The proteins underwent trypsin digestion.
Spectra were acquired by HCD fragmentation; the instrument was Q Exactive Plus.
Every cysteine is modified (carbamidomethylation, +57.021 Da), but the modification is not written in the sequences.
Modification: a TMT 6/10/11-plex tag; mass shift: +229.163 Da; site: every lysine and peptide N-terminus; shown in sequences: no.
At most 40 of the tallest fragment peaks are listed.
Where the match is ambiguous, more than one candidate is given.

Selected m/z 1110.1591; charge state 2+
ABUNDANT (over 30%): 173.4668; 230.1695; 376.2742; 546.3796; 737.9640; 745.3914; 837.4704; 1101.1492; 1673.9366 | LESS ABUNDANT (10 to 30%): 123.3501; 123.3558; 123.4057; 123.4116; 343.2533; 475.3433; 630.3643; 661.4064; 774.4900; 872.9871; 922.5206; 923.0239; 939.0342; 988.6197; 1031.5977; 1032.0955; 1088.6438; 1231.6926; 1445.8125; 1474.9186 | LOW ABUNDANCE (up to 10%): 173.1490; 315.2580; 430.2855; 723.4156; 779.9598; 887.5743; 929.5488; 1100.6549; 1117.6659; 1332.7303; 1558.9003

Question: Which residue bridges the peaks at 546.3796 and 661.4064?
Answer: Between the peaks lies a gap of 115.0268, matching aspartate (D), for which the residue mass is 115.0269.

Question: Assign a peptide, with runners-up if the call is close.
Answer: ISAEDKETILDAVK
Chance of being right: 0.99

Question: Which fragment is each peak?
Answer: 546.3796 y3; 376.2742 y1; 230.1695 tag ion; 737.9640 y9++; 1101.1492 precursor-H2O++; 745.3914 b5; 1673.9366 b11; 837.4704 b11++; 872.9871 b12++; 939.0342 y13++; 661.4064 y4; 475.3433 y2; 988.6197 y7; 1474.9186 y9; 1231.6926 b7; 774.4900 y5; 343.2533 b1; 1445.8125 b9; 630.3643 b4; 923.0239 b13++ isotope; 922.5206 b13++; 1332.7303 b8; 315.2580 a1; 430.2855 b2; 1117.6659 y8; 779.9598 b10++; 887.5743 y6; 1558.9003 b10; 723.4156 b9++

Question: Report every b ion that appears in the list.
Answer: b1, b2, b4, b5, b7, b8, b9, b10, b11, b12 and b13.

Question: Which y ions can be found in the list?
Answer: y1, y2, y3, y4, y5, y6, y7, y8, y9 and y13.

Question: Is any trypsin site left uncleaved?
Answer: Missed sites: 1, after K6.